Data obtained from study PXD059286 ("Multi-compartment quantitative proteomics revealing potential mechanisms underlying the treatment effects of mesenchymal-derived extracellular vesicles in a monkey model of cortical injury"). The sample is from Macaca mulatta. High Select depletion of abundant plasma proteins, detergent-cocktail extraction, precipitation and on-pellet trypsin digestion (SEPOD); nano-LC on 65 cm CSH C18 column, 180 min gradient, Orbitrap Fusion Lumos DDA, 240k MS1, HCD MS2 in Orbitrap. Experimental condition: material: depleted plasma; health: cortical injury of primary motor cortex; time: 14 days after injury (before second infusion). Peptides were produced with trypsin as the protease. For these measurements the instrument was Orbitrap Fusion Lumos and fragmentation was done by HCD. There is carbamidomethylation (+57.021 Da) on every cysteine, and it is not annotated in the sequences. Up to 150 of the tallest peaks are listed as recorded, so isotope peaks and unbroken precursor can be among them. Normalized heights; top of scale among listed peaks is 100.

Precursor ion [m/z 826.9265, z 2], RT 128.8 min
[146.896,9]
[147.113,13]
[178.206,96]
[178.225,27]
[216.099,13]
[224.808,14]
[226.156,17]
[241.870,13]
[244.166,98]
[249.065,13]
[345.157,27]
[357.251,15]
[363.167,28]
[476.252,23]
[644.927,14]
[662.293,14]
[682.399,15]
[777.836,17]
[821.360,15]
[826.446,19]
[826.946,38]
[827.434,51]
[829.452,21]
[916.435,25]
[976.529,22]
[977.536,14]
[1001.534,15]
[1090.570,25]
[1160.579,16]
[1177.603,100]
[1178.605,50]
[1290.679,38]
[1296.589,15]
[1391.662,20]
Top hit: FSQLSNFFTHSLPK (prob. 99%)
Molecular formula: C78H113N19O21
Precursor mass error: +1.6 ppm
Intensity explained: 60%
Cleavages seen: 9 of 13
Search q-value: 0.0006
Protein match: Histidine-rich glycoprotein (HRG, F6ZZL9)
Protein positions: 512-525
Termini: one end was not made by the enzyme
Stretches of unproven order: F1-Q3, T9-S11
Assigned peaks:
* 147.113 = y1
* 244.166 = y2
* 357.251 = y3
* 682.399 = y6
* 829.452 = y7
* 976.529 = y8
* 1090.570 = y9
* 1177.603 = y10
* 1290.679 = y11
* 363.167 = b3
* 476.252 = b4
* 1296.589 = b11
* 226.156 = y2-H2O
* 1160.579 = y10-NH3
* 345.157 = b3-H2O
* 1391.662 = b12-H2O
* 216.099 = internal SQ
* 977.536 = y8 13C
* 1178.605 = y10 13C